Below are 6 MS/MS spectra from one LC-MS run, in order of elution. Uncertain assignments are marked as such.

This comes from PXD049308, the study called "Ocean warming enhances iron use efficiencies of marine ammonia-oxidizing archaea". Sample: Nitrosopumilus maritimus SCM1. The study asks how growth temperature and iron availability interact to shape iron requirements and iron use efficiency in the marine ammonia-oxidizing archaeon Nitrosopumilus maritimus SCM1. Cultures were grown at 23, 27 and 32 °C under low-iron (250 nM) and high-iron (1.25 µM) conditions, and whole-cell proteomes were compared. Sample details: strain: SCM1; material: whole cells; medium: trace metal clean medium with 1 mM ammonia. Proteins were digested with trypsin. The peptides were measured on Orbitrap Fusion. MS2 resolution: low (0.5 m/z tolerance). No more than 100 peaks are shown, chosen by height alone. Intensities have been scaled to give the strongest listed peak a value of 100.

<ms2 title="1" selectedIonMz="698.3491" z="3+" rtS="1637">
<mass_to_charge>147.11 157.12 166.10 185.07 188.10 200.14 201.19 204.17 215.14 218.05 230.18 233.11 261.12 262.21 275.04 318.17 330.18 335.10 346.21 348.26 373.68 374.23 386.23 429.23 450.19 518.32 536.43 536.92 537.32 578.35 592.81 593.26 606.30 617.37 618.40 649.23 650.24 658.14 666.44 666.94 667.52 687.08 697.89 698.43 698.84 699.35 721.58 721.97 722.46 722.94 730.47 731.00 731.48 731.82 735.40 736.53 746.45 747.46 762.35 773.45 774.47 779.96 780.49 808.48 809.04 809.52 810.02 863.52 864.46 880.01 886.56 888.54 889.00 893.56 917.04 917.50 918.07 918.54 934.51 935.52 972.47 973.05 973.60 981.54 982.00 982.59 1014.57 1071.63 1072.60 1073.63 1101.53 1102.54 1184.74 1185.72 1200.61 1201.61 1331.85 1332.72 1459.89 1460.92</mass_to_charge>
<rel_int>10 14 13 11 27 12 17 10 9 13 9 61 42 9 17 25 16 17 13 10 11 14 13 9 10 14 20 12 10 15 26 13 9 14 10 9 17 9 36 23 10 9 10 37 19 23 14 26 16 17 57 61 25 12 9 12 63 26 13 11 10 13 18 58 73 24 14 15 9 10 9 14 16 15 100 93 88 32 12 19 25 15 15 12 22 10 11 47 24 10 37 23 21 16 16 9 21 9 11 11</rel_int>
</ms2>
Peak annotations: 147.11 y1, 617.37 y7, 773.45 y8, 886.56 y9, 1014.57 y10, 1071.63 y11, 536.43 y11 2+, 1184.74 y12, 1331.85 y13, 666.44 y13 2+, 1459.89 y14, 730.47 y14 2+, 779.96 y15 2+, 808.48 y16 2+, 888.54 y17 2+, 917.04 y18 2+, 981.54 y19 2+, 261.12 b2, 318.17 b3, 762.35 b7, 230.18 y2-H2O, 233.11 a2, 592.81 y12 2+ or y17 3+, 1072.60 y11 iso1, 1185.72 y12 iso1, 1332.72 y13 iso1, 1460.92 y14 iso1
Proposed peptide: MEGC(+57.02)GVQFLGQIRPGSAGTK
ID confidence: very strong
PTMs: carbamidomethylation on C4
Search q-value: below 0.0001
Source protein: Glyoxalase/bleomycin resistance protein/dioxygenase (Nmar_0953, A9A2D8)
Protein positions: 91-110

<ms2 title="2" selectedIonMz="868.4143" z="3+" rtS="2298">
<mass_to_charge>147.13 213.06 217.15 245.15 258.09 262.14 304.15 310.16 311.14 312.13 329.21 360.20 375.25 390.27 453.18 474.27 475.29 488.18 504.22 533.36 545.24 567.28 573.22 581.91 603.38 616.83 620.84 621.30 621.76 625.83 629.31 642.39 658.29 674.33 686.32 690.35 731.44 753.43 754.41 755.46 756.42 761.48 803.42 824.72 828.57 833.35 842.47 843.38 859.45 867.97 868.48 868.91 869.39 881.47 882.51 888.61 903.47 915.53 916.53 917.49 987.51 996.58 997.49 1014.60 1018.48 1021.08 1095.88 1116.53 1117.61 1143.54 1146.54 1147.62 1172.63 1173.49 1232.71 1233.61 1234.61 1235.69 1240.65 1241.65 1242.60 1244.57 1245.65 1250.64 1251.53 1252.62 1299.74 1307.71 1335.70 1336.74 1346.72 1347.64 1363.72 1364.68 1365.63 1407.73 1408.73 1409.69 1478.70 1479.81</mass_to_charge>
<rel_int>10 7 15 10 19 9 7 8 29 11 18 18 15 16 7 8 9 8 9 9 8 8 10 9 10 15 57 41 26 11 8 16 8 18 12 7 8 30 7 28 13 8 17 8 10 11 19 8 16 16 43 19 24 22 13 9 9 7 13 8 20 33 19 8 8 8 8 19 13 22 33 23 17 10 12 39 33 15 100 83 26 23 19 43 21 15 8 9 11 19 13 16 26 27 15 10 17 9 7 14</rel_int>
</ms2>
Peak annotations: 533.36 y4, 753.43 y6, 881.47 y8, 996.58 y9, 1143.54 y10, 1240.65 y11, 620.84 y11 2+, 304.15 b3, 375.25 b4, 475.29 b9 2+, 1250.64 b12, 625.83 b12 2+, 1363.72 b13, 1336.74 y12-NH3, 1407.73 y13-NH3, 803.42 b8-H2O, 616.83 b12-H2O 2+, 882.51 y8 iso1, 997.49 y9 iso1, 1241.65 y11 iso1, 1251.53 b12 iso1, 1364.68 b13 iso1
Proposed peptide: GVM(+15.99)AFSPDKETAIPFDGAGYMLNR
ID confidence: very strong
PTMs: oxidation on M3
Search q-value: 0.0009
Source protein: Geranylgeranyl reductase (Nmar_1514, A9A4V6)
Protein positions: 84-107

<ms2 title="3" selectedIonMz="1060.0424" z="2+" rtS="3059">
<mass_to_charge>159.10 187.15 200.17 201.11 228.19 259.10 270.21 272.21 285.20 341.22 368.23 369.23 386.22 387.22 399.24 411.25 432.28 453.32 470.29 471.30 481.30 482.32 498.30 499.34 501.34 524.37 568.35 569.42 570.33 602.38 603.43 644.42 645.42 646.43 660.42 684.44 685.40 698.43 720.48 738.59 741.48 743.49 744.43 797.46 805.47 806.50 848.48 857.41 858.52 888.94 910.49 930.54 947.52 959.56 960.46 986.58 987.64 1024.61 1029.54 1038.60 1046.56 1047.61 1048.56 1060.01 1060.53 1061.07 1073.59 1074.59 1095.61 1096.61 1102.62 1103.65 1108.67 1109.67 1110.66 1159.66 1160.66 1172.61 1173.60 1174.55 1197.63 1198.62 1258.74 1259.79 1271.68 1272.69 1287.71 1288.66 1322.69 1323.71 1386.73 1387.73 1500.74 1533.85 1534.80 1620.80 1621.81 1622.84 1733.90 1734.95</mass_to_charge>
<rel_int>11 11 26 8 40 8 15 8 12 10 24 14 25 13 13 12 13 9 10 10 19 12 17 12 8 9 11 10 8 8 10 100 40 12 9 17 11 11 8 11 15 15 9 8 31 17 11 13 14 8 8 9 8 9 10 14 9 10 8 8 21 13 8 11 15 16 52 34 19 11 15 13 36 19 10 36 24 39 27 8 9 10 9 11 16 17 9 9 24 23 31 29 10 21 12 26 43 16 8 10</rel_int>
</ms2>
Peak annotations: 432.28 y3, 644.42 y5, 743.49 y6, 857.41 y7, 986.58 y8, 1073.59 y9, 1172.61 y10, 1271.68 y11, 1386.73 y12, 1533.85 y13, 1620.80 y14, 1733.90 y15, 228.19 b2, 285.20 b3, 386.22 b4, 499.34 b5, 848.48 b8, 947.52 b9, 1046.56 b10, 368.23 b4-H2O, 481.30 b5-H2O, 568.35 b6-H2O, 930.54 b9-NH3, 1029.54 b10-NH3, 200.17 a2, 159.10 W immonium, 645.42 y5 iso1, 744.43 y6 iso1, 987.64 y8 iso1, 1047.61 b10 iso1, 1074.59 y9 iso1, 1173.60 y10 iso1, 1387.73 y12 iso1, 1534.80 y13 iso1, 1734.95 y15 iso1
Proposed peptide: NLGTLSFDVVSENVPDWVK
ID confidence: very strong
PTMs: none
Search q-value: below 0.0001
Source protein: Peptidase (Nmar_0333, A9A445)
Protein positions: 945-963

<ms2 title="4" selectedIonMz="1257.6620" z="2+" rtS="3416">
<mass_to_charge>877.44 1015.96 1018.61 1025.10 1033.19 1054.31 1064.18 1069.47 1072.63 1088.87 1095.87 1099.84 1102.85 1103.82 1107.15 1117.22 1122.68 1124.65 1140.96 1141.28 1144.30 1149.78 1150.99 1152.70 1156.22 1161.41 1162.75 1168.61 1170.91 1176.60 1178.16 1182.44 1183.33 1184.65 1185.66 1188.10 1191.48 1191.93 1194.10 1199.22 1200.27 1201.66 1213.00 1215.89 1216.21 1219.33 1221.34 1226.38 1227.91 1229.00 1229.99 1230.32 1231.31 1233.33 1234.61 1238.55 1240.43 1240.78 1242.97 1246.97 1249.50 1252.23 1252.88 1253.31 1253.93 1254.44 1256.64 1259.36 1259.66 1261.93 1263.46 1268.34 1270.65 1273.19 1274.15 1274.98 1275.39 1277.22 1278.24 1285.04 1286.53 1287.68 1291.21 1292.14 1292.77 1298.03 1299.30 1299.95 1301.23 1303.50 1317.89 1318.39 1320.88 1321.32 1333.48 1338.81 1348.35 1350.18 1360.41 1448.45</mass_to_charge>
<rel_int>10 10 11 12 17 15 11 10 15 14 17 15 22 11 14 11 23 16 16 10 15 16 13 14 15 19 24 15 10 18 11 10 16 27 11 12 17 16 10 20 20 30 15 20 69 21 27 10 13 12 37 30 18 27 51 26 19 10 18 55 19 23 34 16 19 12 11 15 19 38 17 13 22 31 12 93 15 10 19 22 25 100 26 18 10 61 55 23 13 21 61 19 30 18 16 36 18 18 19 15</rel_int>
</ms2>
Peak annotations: 1184.65 y11, 1185.66 y11 iso1
Proposed peptide: MLISTDELNSILGDPNLILADTR
ID confidence: weak

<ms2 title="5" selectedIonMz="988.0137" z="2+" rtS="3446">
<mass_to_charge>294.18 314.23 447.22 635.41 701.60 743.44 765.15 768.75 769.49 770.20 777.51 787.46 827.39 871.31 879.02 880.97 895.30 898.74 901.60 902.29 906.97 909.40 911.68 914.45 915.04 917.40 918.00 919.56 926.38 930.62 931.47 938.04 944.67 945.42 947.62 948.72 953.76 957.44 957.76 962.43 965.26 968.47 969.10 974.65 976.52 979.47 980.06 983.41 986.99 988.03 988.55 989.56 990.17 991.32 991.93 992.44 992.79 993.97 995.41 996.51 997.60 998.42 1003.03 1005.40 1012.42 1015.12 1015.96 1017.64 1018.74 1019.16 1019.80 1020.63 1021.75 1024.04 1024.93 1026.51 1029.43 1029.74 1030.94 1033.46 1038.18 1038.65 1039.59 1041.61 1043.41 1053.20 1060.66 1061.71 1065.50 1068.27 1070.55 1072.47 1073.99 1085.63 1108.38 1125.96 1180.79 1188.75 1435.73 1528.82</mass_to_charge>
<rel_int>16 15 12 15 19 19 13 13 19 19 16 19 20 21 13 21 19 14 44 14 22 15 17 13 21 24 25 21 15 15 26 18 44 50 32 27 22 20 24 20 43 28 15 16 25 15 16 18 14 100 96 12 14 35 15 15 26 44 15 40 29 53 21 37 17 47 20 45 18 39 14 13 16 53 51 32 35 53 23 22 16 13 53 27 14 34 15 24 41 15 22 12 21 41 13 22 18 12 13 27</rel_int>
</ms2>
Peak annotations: 294.18 y2, 777.51 y7, 947.62 y9, 1060.66 y10, 1188.75 y11, 1528.82 y14, 765.15 y14 2+, 914.45 y17 2+, 447.22 b4, 787.46 b7, 1085.63 b10, 930.62 y9-NH3
Proposed peptide: FPDSPNEQLGLAIEAVFK
ID confidence: strong
PTMs: none
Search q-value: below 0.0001
Source protein: pyruvate, phosphate dikinase (Nmar_0951, A9A2D6)
Protein positions: 197-214

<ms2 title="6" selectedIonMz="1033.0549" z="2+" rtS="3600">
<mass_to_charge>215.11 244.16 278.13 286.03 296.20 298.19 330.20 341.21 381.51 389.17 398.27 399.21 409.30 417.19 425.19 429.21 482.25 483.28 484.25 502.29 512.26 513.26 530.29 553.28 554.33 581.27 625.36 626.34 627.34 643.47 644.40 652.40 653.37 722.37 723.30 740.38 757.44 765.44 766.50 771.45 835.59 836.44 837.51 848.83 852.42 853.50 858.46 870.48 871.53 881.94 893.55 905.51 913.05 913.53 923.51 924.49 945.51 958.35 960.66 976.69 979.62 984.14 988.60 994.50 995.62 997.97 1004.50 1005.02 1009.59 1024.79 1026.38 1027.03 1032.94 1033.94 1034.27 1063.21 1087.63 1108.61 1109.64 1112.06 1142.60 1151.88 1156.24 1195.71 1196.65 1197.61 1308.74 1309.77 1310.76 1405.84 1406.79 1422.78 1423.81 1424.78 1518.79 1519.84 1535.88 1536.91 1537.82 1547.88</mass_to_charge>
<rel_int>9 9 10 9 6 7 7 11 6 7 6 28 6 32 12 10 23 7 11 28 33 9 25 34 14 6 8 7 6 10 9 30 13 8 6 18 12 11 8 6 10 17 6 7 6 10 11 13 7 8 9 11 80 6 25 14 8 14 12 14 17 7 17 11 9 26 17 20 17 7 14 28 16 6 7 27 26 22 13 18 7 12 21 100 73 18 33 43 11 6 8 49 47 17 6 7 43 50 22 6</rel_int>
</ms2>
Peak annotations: 278.13 y2, 425.19 y3, 482.25 y4, 553.28 y5, 652.40 y6, 765.44 y7, 836.44 y8, 923.51 y9, 994.50 y10, 1108.61 y11, 1195.71 y12, 1308.74 y13, 1422.78 y14, 1535.88 y15, 976.69 y19 2+, 215.11 b2, 330.20 b3, 417.19 b4, 530.29 b5, 643.47 b6, 757.44 b7, 870.48 b8, 1142.60 b11, 905.51 y9-H2O, 1405.84 y14-NH3, 1518.79 y15-NH3, 399.21 b4-H2O, 512.26 b5-H2O, 625.36 b6-H2O, 740.38 b7-NH3, 852.42 b8-H2O, 853.50 b8-NH3, 389.17 a4, 502.29 a5, 483.28 y4 iso1, 513.26 b5-H2O iso1, 554.33 y5 iso1, 653.37 y6 iso1, 837.51 y8 iso1, 871.53 b8 iso1, 924.49 y9 iso1, 1109.64 y11 iso1, 1196.65 y12 iso1, 1423.81 y14 iso1, 1536.91 y15 iso1
Proposed peptide: LTDSILNLSNASAIVAGFMK
ID confidence: very strong
PTMs: none
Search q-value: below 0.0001
Source protein: Homoserine kinase (thrB, A9A532)
Protein positions: 194-213